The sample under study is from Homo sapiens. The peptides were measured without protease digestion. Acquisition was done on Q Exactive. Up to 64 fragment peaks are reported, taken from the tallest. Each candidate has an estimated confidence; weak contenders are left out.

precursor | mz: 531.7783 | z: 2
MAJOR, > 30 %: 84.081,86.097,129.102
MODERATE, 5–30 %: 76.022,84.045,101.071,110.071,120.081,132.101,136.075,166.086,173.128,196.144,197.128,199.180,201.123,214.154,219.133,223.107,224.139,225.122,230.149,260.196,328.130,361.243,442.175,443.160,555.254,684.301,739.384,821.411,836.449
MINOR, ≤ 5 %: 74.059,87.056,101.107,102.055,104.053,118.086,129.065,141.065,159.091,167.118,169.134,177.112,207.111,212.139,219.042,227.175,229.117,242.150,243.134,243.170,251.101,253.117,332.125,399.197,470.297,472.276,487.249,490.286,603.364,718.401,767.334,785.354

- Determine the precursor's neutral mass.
  1061.542 Da, which is the difference m/z − 1.00728 multiplied by 2.

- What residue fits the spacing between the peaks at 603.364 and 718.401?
  The match is aspartate (D): gap 115.037, residue mass 115.027.

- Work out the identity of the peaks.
  T immonium = 74.059; E-18 immonium = 84.045; K-17 immonium = 84.081; L/I immonium = 86.097; a(1) = 101.071; K immonium = 101.107; E immonium = 102.055; y(1) = 132.101; a(2) = 214.154; b(2)-18 = 224.139; b(2)-17 = 225.122; b(2) = 242.150; y(2)-17 = 243.170; y(2) = 260.196; b(3)-17 = 328.130; int LCD = 332.125; y(3) = 361.243; b(4)-18 = 442.175; b(4)-17 = 443.160; y(4)-18 = 472.276; y(4) = 490.286; b(5)-18 = 555.254; y(5) = 603.364; b(6)-18 = 684.301; y(6) = 718.401; b(7)-18 = 785.354; y(7) = 821.411

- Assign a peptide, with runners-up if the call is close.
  {"QLCDLETKL": "very high, 99%"}